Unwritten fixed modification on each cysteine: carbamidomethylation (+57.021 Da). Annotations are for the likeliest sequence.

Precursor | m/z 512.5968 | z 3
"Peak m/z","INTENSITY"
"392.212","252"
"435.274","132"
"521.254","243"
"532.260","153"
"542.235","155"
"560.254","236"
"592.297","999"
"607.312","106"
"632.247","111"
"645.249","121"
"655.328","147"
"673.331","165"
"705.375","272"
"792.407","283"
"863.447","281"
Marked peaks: 392.212 [y4] | 521.254 [y5] | 592.297 [y6] | 705.375 [y7] | 792.407 [y8] | 863.447 [y9] | 560.254 [b6] | 673.331 [b7] | 542.235 [b6-H2O] | 655.328 [b7-H2O]
Proposed peptides:
#1 SAACGLLASLAEASSK, 90%
Formula: C63H110N18O24S | Calculated monoisotopic mass: 1534.7661 Da | Explained intensity: 83% | Bonds covered: 7 of 15 | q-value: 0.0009 | Measured neutral mass: 1534.769 Da | Residues whose order the peaks leave open: S1-L6, A13-K16

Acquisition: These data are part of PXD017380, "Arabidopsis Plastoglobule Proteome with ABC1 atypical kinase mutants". Organism of origin: Arabidopsis thaliana. The sample: strain: Col-0; time: 2.5 weeks growth; medium: soil, 16 hour photoperiod. Protein cleavage by trypsin. Mass spectrometer used: Q Exactive.